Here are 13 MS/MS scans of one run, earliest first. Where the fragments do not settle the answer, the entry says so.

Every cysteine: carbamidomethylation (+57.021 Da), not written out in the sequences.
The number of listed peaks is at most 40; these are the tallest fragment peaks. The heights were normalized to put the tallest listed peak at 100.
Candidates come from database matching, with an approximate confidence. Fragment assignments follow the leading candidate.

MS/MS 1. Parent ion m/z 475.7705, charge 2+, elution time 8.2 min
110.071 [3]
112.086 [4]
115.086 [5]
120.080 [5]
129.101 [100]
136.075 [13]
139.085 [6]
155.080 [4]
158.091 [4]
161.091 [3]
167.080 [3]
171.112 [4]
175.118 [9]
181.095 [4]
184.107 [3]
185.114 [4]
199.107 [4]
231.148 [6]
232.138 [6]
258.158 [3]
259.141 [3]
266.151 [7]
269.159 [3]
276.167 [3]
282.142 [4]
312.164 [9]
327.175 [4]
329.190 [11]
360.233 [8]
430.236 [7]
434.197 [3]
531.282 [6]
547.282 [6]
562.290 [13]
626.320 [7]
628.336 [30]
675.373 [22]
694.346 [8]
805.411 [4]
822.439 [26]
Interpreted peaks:
360.233	y3
562.290	y5
675.373	y6
822.439	y7
276.167	b2
129.101	y1-H2O
805.411	y7-NH3
258.158	b2-H2O
259.141	b2-NH3
112.086	imm R-NH3
120.080	imm F
Proposed peptides:
1. KFISDRGK, confident

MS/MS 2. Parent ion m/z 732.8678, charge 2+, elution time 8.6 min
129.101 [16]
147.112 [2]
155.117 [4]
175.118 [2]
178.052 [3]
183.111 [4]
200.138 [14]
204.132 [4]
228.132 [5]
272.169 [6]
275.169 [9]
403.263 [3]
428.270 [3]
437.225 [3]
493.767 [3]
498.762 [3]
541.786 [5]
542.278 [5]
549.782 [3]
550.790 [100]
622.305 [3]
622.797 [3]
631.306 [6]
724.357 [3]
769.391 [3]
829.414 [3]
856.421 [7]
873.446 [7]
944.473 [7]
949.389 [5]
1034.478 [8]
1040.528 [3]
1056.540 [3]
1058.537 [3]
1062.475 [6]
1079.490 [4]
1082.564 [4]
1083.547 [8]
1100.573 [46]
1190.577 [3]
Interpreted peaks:
147.112	y1
204.132	y2
275.169	y3
403.263	y4
949.389	b8
1062.475	b9
1190.577	b10
631.306	b11^2
129.101	y1-H2O
622.305	b11-H2O^2
622.797	b11-NH3^2
1034.478	a9
724.357	prec-NH3^2
Proposed peptides:
1. RVNACTSCIKAGK, fairly confident

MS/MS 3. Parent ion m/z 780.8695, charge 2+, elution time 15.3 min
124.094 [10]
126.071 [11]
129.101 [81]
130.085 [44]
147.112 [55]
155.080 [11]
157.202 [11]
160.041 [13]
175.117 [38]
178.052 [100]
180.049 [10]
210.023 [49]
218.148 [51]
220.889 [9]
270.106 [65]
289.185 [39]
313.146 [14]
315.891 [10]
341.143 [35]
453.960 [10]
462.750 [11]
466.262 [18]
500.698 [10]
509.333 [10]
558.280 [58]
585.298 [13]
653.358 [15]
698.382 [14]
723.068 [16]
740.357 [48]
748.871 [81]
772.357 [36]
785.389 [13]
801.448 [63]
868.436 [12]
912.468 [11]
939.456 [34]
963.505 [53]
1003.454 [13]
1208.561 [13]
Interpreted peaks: no assignments
Proposed peptides: unknown

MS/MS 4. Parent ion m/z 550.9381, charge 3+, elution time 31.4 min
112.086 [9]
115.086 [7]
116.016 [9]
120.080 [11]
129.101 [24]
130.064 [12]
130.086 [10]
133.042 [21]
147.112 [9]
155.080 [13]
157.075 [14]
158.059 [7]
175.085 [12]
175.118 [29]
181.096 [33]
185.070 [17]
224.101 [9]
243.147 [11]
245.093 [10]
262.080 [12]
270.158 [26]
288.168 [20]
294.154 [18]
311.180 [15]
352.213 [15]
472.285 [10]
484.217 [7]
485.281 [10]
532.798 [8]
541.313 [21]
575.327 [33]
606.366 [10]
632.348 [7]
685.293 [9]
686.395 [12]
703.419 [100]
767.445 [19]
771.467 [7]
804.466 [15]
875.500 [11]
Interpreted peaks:
147.112	y1
606.366	y5
703.419	y6
352.213	y6^2
804.466	y7
875.500	y8
245.093	b2
129.101	y1-H2O
130.086	y1-NH3
686.395	y6-NH3
181.096	b2-CH4SO
484.217	b5-H2O
311.180	int(PGR)
112.086	imm R-NH3
120.080	imm F
133.042	imm C(cam)
Proposed peptides:
1. M(+15.99)PGSIGGCATPGRVFK, fairly confident

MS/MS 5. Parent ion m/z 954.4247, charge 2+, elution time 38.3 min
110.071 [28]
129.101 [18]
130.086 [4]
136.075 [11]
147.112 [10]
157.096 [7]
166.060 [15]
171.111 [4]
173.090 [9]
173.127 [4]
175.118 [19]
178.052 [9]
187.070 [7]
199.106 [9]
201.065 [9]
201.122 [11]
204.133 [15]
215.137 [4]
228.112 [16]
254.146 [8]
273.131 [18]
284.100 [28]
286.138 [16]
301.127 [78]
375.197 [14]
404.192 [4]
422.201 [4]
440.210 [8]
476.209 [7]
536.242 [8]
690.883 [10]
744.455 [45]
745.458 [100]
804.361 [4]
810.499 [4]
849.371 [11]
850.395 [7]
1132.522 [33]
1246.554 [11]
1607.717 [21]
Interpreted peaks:
175.118	y1
375.197	y3
849.371	y7
1132.522	y10
1246.554	y11
1607.717	y14
804.361	y14^2
301.127	b2
273.131	a2
286.138	int(VDA)
476.209	int(PTYN)
110.071	imm H
136.075	imm Y
Proposed peptides:
1. YHPTYNPSVMEVDAER, fairly confident

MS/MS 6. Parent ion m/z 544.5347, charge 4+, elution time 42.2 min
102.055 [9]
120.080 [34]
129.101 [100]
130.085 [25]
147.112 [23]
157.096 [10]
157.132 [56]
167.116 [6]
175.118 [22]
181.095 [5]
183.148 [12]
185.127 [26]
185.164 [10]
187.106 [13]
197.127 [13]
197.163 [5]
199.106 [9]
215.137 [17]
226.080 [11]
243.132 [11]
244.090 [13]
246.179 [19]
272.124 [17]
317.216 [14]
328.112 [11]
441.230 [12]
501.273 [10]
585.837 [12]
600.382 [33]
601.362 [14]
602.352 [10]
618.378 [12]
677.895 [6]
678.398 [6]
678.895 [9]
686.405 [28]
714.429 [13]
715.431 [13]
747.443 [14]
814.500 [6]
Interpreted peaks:
175.118	y1
600.382	y5
747.443	y6
102.055	imm E
120.080	imm F
Proposed peptides:
1. KIVVTPDDGSDETAFPISKR, tentative

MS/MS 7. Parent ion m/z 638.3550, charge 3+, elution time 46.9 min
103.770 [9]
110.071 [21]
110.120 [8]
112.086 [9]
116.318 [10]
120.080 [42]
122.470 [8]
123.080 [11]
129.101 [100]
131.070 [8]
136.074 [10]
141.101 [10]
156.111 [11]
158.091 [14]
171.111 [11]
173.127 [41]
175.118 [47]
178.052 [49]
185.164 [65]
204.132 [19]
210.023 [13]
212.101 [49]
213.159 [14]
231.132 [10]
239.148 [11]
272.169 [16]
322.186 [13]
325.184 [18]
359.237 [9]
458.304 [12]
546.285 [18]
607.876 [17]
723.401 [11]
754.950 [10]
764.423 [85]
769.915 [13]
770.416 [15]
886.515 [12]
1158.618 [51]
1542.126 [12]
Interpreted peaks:
175.118	y1
272.169	y2
546.285	y4
1158.618	y10
723.401	y13^2
213.159	b2
158.091	y1-NH3
185.164	a2
110.071	imm H
112.086	imm R-NH3
Proposed peptides:
1. VIAPSSSLPTSLTIHHPR, fairly confident

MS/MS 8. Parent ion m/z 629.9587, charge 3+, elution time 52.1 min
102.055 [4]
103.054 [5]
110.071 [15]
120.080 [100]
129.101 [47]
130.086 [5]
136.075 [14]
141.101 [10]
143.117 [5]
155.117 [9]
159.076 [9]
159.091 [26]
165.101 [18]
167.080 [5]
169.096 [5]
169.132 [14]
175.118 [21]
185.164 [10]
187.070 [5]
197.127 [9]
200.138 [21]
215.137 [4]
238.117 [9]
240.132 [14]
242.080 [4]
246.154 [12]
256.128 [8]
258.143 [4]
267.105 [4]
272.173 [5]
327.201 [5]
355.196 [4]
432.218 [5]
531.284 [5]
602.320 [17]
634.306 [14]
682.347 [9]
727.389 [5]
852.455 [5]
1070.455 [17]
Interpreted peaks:
175.118	y1
634.306	y5
1070.455	y9
102.055	imm E
120.080	imm F
136.075	imm Y
159.091	imm W
Proposed peptides:
1. FQDAVEKGTYDAWAMR, tentative

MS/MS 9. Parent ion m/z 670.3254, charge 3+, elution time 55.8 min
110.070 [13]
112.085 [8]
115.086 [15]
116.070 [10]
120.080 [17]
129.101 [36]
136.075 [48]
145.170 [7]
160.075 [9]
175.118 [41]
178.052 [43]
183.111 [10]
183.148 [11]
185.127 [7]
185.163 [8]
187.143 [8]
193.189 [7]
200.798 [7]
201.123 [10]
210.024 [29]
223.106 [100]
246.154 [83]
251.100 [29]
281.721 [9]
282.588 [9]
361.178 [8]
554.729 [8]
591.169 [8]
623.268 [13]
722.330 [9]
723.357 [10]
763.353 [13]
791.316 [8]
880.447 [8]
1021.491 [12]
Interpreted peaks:
175.118	y1
246.154	y2
361.178	y3
623.268	y5
722.330	y6
1021.491	y9
251.100	b2
763.353	b7
223.106	a2
185.127	int(AL)
112.085	imm R-NH3
120.080	imm F
136.075	imm Y
Proposed peptides:
1. SYALGRDPQGELVFDDAR, fairly confident

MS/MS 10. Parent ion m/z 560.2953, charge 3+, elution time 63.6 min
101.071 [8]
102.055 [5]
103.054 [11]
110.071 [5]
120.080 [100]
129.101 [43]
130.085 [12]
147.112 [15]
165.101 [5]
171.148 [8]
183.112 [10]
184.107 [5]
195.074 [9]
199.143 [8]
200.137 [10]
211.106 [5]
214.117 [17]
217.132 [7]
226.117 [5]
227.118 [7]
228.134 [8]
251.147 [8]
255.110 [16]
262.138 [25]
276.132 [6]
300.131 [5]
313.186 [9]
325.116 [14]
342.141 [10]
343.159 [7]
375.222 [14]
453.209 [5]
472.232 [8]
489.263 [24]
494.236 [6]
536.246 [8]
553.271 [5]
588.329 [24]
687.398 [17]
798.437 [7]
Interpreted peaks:
147.112	y1
262.138	y2
375.222	y3
489.263	y4
588.329	y5
687.398	y6
129.101	y1-H2O
130.085	y1-NH3
472.232	y4-NH3
798.437	y7-NH3
195.074	b2-NH3
342.141	b3-NH3
184.107	a2
171.148	int(VV-CO)
199.143	int(VV)
200.137	int(QV-CO)
214.117	int(VN)
228.134	int(QV)
276.132	int(FQ)
313.186	int(VVN)
343.159	int(NLD)
101.071	imm Q
102.055	imm E
120.080	imm F
Proposed peptides:
1. NPFKTEFQVVNLDK, fairly confident

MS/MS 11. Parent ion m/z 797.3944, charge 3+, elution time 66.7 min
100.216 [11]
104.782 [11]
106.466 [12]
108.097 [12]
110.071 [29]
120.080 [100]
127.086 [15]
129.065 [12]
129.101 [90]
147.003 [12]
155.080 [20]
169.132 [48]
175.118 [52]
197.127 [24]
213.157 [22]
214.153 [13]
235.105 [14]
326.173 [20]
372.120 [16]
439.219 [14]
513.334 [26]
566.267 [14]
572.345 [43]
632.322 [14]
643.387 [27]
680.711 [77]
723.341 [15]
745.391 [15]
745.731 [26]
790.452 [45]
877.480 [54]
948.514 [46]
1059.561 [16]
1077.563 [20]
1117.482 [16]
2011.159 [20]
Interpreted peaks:
175.118	y1
572.345	y6
643.387	y7
790.452	y8
877.480	y9
948.514	y10
1077.563	y11
1117.482	b12
1059.561	y11-H2O
127.086	int(GP-CO)
129.065	int(AG)
155.080	int(GP)
169.132	int(PV-CO)
197.127	int(PV)
235.105	int(SF)
110.071	imm H
120.080	imm F
Proposed peptides:
1. ADAAQHPSPNAGPVEASFAGALGVR, fairly confident

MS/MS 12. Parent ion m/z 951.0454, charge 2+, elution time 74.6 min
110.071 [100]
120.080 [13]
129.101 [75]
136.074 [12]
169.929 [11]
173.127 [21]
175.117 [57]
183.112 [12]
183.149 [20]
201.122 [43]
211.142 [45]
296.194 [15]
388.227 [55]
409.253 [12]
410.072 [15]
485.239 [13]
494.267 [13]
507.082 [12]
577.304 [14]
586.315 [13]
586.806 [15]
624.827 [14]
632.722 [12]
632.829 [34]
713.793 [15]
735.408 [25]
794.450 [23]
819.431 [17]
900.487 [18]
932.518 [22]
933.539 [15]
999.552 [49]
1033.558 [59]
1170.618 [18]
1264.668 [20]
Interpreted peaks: no assignments
Proposed peptides: no peptide assigned

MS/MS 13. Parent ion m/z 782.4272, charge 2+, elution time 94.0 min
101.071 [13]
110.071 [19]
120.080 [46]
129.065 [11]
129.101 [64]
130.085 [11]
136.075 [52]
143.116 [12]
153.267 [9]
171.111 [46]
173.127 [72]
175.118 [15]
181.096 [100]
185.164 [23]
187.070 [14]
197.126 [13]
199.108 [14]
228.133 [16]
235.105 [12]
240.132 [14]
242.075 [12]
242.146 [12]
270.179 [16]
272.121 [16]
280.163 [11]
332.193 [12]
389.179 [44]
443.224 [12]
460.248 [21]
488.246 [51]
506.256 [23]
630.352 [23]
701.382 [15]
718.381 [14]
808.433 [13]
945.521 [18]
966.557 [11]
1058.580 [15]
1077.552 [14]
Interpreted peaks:
332.193	y4
460.248	y5
630.352	y7
701.382	y8
945.521	y10
1058.580	y11
506.256	b5
129.101	y1-H2O
130.085	y1-NH3
443.224	y5-NH3
389.179	b4-H2O
488.246	b5-H2O
181.096	a2
242.146	int(LAG)
101.071	imm Q
Proposed peptides:
1. (-17.03)-QPPTVIMLAGLQGAGK, fairly confident

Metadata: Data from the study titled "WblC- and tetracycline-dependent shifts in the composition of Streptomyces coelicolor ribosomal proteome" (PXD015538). The biological material was derived from Streptomyces coelicolor A3(2). YEME cultures treated with 0.25 µg/ml tetracycline for 2 h; 70S ribosomes purified by sucrose gradient, urea denatured, reduced, alkylated, trypsin digested, C18 cleaned; nanoLC C18 100 min gradient, Q Exactive HCD, label-free quantification in MaxQuant. Protease for the digest: trypsin. Instrument = Q Exactive; fragmentation = HCD.